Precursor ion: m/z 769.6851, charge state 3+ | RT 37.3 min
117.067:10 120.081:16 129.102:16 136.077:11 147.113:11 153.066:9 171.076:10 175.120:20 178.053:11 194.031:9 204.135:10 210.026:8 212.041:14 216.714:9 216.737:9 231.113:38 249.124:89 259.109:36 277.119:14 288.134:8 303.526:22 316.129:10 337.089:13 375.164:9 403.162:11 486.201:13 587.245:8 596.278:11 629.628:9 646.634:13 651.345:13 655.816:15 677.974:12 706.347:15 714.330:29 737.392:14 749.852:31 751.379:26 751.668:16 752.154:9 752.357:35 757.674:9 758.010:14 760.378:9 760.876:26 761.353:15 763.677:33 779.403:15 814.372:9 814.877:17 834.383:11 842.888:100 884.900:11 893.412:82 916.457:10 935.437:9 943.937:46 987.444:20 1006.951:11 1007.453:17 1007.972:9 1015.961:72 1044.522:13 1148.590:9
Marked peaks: 120.081 -> immonium F; 175.120 -> y1; 249.124 -> a2; 259.109 -> b2-H2O; 277.119 -> b2; 316.129 -> b3-H2O; 403.162 -> b4-H2O; 651.345 -> y5; 655.816 -> y10(2+); 706.347 -> y11(2+); 749.852 -> y12(2+); 763.677 -> precursor-H2O(3+); 779.403 -> y6; 814.372 -> y13(2+); 814.877 -> y13(2+)+i; 834.383 -> y14-NH3(2+); 842.888 -> y14(2+); 884.900 -> y15-NH3(2+); 893.412 -> y15(2+); 916.457 -> y7; 943.937 -> y16(2+); 987.444 -> y17(2+); 1006.951 -> y18-H2O(2+); 1007.453 -> y18-NH3(2+); 1015.961 -> y18(2+); 1044.522 -> y8
Ranking:
1. EFGSTTGESTHEQHQSIFER (0.99)
Modified residues: none
Elemental formula: C97H143N29O37
Monoisotopic mass: 2306.0200 Da
Explained intensity: 59%
Protein: Chaperone protein DnaJ (dnaJ, A0ABT6TK62)
Precursor neutral mass: 2306.033 Da
Order not shown by the fragments: E1-F2, H11-E12, S16-E19

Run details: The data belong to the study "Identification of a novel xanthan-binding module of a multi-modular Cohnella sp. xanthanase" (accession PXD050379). The analysed material came from Cohnella sp. Conditions of this sample: strain: 56 VKM B-36720; genome: JAZDQE000000000; material: culture supernatant (secretome); extract: in-gel tryptic digest. The peptides result from digestion with trypsin. Spectra were recorded on Q Exactive HF using HCD fragmentation.